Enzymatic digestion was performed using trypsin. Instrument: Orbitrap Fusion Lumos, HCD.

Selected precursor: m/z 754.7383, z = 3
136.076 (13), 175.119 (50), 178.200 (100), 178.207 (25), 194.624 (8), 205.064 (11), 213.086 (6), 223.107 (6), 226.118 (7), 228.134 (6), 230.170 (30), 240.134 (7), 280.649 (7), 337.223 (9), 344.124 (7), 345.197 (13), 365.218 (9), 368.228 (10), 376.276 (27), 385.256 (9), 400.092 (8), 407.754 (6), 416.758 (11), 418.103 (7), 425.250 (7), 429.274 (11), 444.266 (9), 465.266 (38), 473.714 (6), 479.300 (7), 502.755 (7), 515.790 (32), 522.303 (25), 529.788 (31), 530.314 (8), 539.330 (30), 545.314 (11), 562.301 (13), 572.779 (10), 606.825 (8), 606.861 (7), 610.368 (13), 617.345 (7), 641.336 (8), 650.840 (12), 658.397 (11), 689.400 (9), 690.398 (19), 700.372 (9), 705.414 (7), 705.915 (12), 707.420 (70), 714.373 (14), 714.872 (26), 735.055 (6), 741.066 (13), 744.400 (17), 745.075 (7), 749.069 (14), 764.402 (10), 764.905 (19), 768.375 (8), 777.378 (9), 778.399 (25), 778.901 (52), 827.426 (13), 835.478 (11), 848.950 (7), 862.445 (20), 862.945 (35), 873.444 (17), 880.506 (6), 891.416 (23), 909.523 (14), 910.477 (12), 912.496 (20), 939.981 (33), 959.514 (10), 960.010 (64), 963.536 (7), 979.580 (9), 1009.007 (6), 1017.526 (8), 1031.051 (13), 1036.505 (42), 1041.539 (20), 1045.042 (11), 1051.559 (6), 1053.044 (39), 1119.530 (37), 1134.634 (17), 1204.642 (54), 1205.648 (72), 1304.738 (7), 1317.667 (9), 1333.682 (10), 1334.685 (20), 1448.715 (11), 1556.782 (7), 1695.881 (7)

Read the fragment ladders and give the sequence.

Charge 3+ and m/z 754.7383 put the neutral mass of the precursor at 2261.193 Da.

y ladder, read from the C-terminal end, beginning with water plus a proton (19.018):
y1 175.119: +156.101 = R
y3 385.256: +210.137 = a mass that would fit L/I + P
y5 539.330: +154.074 = a mass that would fit G + P
y6 610.368: +71.038 = A
y7 707.420: +97.052 = P
y8 835.478: +128.058 = Q
y9 963.536: +128.058 = Q
y? 1204.642: +241.106 = a gap, left open
y? 1333.682: +129.040 = E
y? 1448.715: +115.033 = D
From the last y ion to the intact peptide (MH+): 813.49 = a gap, left open

b-ion ladder, read starting at the N-terminus, from a single proton (1.007):
b1 345.197: +344.190 = D with the terminal +229.16
b2 444.266: +99.069 = V
b3 545.314: +101.048 = T
b4 658.397: +113.083 = L/I

b 658.397 plus y 1448.715 differs from the neutral mass plus two protons by 156.10 = R

These steps get as far as (tmt)-DVTLRDE<241.106>QQPA<154.074><210.137>R, leaving the gaps open. L stands for leucine or isoleucine, which have the same mass.

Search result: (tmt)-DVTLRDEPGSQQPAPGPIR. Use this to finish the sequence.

241.106: PGS, 241.106 by calculation
154.074: PG, 154.074 by calculation
210.137: PI, 210.137 by calculation
Its calculated mass is 2261.197 Da, and the precursor gives 2261.193.

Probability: 0.99
Ion assignments: y1 (175.119); int APG (226.118); intact tag (230.170); b1 (345.197); int PGPI (365.218); y3-NH3 (368.228); y3 (385.256); b5++ (407.754); y4-NH3 (425.250); b2 (444.266); b6++ (465.266); y5-NH3 (522.303); b7++ (529.788); y5 (539.330); b3 (545.314); b9++ (606.825); y6 (610.368); b10-H2O++ (641.336); b4 (658.397); y7-NH3 (690.398); y7 (707.420); b11++ (714.373); precursor-NH3+++ (749.069); b12++ (778.399); y8 (835.478); b14++ (862.445); b14++ 13C (862.945); b6-NH3 (912.496); y18++ (959.514); y9 (963.536); b7-NH3 (1041.539); y12 (1204.642); y12 13C (1205.648); y13 (1333.682); y14 (1448.715)